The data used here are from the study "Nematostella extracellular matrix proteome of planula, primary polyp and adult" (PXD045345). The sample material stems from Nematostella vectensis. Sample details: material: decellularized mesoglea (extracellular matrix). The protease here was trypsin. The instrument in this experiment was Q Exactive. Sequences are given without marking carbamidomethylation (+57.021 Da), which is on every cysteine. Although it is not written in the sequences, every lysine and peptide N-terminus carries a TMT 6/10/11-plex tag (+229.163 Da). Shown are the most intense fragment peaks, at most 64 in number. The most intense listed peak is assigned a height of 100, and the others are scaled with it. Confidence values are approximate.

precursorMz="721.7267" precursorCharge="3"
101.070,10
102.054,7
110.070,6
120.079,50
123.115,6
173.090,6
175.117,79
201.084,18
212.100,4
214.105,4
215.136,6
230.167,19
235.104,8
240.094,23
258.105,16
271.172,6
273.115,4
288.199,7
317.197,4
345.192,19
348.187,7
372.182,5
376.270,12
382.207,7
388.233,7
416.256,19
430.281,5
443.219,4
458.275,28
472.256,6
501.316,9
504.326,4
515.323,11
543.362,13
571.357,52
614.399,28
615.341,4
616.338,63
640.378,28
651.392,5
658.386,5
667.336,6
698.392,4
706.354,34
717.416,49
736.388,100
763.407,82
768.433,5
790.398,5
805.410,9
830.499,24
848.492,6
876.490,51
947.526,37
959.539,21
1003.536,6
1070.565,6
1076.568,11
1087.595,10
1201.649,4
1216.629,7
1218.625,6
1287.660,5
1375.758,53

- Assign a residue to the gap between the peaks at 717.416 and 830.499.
  Observed difference: 113.083. Matching residue: leucine or isoleucine (L/I). Residue mass: 113.084.

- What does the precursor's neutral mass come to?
  2162.158 Da, i.e. (m/z − 1.00728) × 3.

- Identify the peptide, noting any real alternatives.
  SALDFLAEQEITTVGALR (highly likely, 90%)

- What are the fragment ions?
  Q immonium at 101.07; E immonium at 102.05; F immonium at 120.08; internal AE-CO at 173.09; y1 at 175.12; internal AE at 201.08; internal IT at 215.14; tag ion at 230.17; internal EQ-H2O at 240.09; internal EQ at 258.11; y2-NH3 at 271.17; y2 at 288.20; b1 at 317.20; b2 at 388.23; y4 at 416.26; b3 at 501.32; y5 at 515.32; b4 at 616.34; y7 at 717.42; b5 at 763.41; y8 at 830.50; a6 at 848.49; b6 at 876.49; b7 at 947.53; y9 at 959.54; y10-NH3 at 1070.57; b8 at 1076.57; y10 at 1087.60; y11 at 1216.63